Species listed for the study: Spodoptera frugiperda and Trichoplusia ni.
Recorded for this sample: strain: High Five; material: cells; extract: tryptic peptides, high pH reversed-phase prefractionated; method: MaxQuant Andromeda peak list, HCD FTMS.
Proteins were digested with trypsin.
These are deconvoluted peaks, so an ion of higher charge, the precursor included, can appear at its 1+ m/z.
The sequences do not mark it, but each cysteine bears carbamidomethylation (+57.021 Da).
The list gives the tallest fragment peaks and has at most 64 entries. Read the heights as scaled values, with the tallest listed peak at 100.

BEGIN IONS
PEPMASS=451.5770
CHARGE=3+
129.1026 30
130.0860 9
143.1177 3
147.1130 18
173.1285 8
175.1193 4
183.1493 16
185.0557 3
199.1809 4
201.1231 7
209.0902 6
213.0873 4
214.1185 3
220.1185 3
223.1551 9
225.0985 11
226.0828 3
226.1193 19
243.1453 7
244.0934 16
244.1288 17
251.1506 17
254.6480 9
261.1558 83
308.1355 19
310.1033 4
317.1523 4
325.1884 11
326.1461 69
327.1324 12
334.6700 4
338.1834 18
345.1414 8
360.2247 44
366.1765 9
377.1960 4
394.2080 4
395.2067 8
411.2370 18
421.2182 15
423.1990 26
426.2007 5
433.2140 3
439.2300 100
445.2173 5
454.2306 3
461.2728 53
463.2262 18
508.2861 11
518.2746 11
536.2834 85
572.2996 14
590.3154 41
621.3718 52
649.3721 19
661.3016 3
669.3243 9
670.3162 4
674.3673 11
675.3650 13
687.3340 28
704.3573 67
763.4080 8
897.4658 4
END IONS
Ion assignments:
ion	m/z
b4	439.23
b5	536.28
y2	261.16
b3	326.15
y6	704.36
y4	461.27
a6	621.37
y3	360.22
y5	590.32
y1-H2O	129.10
y6-NH3	687.33
b6	649.37
b3-H2O	308.14
internal SHL	338.18
a4	411.24
y1	147.11
y2-NH3	244.13
internal HL	251.15
internal NE	244.09
b4-H2O	421.22
y5-H2O	572.30
internal NET-H2O	327.13
b5-H2O	518.27
internal SH	225.10
a5	508.29
b6^2+	325.19
internal HL-CO	223.16
y1-NH3	130.09
internal NET	345.14
internal TV-CO	173.13
b7	763.41
internal TV	201.12
y2-H2O	243.15
y8-NH3	897.47
internal VN	214.12
internal NE-H2O	226.08
b4^2+	220.12
internal PINE	454.23
Leading candidate: TSHLPINETVNK [very strong]
Elemental formula: C58H97N17O20
Source protein: Leucine-rich repeat flightless-interacting protein 2 isoform X1 (LOC113504453, A0A7E5WP99)
Protein positions: 43-54
Organism: Trichoplusia ni
Neutral mass: 1351.709 Da
Order not fixed by the main ion series: T1-H3